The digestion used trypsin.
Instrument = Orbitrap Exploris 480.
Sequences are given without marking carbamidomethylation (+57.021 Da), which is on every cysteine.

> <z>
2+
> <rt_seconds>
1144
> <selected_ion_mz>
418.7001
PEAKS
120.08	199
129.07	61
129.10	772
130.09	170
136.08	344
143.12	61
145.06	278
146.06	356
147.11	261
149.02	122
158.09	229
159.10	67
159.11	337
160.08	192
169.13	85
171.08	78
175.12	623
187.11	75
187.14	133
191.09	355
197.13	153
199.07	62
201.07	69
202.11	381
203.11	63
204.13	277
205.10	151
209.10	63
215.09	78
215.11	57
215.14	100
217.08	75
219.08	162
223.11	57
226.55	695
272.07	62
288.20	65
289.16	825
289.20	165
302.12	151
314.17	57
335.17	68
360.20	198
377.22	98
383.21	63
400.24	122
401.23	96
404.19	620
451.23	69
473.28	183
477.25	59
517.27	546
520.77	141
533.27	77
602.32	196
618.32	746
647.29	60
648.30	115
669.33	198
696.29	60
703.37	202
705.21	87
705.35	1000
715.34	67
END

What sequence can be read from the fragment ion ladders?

Neutral mass 835.386 Da (precursor m/z 418.7001, 2+).

y series, read from the C-terminus, starting from water plus a proton (19.018):
y1 175.12: +156.10 = R
y ion 289.16: +114.04 = a mass that would fit N, or G + G
y ion 404.19: +115.03 = D
y ion 517.27: +113.08 = L/I
y ion 618.32: +101.05 = T
y ion 705.35: +87.03 = S
End of the y ladder to MH+: 131.04 = M

Sequence with mass gaps: MSTLD[114.04]R. Read L as L or I.

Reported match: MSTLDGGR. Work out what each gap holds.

114.04: GG, 114.043 by calculation
Peptide mass: 835.386 Da (calculated).

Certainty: 0.99
Fragment assignments: y7 (705.35) | y3 (289.16) | y6 (618.32) | y1 (175.12) | y4 (404.19) | y5 (517.27) | a2 (191.09) | y1-NH3 (158.09) | b2 (219.08) | b3-H2O (302.12) | b2-H2O (201.07) | y1-NH3 iso1 (159.10) | y2-NH3 (215.11)